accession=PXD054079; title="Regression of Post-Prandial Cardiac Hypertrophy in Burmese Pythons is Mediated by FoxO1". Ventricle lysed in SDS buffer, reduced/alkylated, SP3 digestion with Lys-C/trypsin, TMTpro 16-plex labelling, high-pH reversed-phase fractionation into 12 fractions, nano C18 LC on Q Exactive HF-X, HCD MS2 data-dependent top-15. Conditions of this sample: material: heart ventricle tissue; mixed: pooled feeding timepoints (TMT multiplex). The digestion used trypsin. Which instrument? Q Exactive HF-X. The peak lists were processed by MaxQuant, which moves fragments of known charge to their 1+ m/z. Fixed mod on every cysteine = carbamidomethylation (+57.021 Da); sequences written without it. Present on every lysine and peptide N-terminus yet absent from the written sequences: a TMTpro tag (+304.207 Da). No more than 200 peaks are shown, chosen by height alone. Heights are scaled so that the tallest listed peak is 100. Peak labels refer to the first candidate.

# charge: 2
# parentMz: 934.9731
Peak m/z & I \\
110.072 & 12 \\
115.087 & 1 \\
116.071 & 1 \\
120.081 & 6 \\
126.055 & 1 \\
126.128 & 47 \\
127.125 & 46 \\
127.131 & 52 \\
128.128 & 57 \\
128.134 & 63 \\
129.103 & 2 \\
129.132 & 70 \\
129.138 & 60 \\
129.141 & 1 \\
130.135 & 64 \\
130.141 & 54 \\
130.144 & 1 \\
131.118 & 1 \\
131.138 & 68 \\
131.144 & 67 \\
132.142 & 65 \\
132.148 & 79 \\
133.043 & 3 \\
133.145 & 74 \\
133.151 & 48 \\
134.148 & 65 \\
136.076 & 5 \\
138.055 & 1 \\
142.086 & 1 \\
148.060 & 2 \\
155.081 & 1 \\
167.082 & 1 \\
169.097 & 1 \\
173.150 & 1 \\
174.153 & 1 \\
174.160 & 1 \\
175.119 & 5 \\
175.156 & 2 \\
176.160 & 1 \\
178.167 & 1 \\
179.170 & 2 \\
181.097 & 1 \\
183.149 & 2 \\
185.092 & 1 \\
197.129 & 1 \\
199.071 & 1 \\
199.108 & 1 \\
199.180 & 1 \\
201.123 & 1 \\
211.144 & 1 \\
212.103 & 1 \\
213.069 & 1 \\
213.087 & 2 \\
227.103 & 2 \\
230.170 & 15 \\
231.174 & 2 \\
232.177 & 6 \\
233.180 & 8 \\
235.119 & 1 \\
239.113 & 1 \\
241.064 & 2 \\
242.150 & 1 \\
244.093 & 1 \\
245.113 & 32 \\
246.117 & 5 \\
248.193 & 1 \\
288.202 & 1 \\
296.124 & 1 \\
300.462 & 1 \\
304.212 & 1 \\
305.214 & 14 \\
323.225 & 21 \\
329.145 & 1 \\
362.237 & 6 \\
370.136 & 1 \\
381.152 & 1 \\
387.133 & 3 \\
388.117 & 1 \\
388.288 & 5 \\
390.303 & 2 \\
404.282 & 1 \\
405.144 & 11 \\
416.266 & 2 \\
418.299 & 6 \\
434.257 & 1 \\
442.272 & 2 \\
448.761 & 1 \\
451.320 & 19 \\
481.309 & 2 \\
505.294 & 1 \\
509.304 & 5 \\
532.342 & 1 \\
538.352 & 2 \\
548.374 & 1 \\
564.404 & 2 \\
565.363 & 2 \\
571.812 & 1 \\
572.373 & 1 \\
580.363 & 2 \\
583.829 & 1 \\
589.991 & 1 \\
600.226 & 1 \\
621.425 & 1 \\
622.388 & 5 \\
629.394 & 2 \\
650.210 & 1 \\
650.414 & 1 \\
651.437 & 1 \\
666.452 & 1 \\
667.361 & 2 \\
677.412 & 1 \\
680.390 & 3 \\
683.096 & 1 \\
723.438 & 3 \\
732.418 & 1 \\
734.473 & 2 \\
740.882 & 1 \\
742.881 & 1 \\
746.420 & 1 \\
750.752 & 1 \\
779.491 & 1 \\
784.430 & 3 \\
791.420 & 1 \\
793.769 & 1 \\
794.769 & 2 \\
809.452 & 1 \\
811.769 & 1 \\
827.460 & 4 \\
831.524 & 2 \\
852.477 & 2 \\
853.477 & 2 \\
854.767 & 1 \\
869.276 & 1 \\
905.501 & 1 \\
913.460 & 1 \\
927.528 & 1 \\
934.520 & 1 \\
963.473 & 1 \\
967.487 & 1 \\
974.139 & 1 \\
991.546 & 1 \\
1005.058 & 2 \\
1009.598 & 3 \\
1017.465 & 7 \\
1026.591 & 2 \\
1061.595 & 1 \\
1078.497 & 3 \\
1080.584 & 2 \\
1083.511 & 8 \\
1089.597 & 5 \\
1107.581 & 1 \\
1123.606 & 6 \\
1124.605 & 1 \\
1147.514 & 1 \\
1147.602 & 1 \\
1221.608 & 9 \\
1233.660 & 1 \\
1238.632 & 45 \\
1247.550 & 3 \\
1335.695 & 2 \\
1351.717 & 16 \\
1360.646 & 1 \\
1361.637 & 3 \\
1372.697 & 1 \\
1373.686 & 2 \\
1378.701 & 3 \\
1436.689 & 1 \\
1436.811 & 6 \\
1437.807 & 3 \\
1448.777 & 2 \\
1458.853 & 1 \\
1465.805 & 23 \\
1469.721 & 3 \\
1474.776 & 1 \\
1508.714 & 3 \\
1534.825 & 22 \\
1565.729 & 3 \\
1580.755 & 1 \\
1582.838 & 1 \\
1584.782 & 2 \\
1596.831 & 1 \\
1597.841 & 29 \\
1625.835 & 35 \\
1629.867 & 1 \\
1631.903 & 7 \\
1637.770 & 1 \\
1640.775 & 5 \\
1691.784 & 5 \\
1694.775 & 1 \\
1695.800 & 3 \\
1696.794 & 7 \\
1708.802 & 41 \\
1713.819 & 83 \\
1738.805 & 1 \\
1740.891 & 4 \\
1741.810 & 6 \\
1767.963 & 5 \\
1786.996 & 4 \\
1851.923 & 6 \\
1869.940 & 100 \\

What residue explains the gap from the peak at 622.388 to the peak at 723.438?
Gap: 101.050 | Match: threonine (T) | Residue mass: 101.048

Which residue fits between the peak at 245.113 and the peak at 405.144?
A difference of 160.031 is observed; it matches cysteine (C) with carbamidomethylation, residue mass 160.031.

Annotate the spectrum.
148.06,y1
245.11,y2
405.14,y3
1017.47,y8
1247.55,y10
1360.65,y11
362.24,b1
509.30,b2
622.39,b3
723.44,b4
852.48,b5
1123.61,b7
1238.63,b8
1351.72,b9
227.10,y2-H2O
387.13,y3-H2O
991.55,b6-NH3
1221.61,b8-NH3
667.36,b9-H2O 2+
481.31,a2
120.08,imm F
133.04,imm C(cam)
305.21,intact tag
126.13,tag reporter
127.13,tag reporter
127.13,tag reporter
128.13,tag reporter
128.13,tag reporter
129.13,tag reporter
129.14,tag reporter
129.14,tag reporter
130.14,tag reporter
130.14,tag reporter
130.14,tag reporter
131.14,tag reporter
131.14,tag reporter
132.14,tag reporter
132.15,tag reporter
133.15,tag reporter
133.15,tag reporter
134.15,tag reporter
246.12,y2 13C
1124.61,b7 13C

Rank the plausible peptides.
GFLTERDDILCPE (very high, 99%)

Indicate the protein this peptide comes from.
Four and a half LIM domains protein 2 (FHL2, A0A9F2R1F9), residues 262 to 274.

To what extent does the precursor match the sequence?
That is an error of +0.3 ppm, since the calculated m/z is 934.9728.

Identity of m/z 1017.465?
The ion observed at m/z 1017.465 is y8. It represents the last 8 residues (RDDILCPE), charge 1+.

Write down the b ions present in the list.
b1, b2, b3, b4, b5, b7, b8 and b9.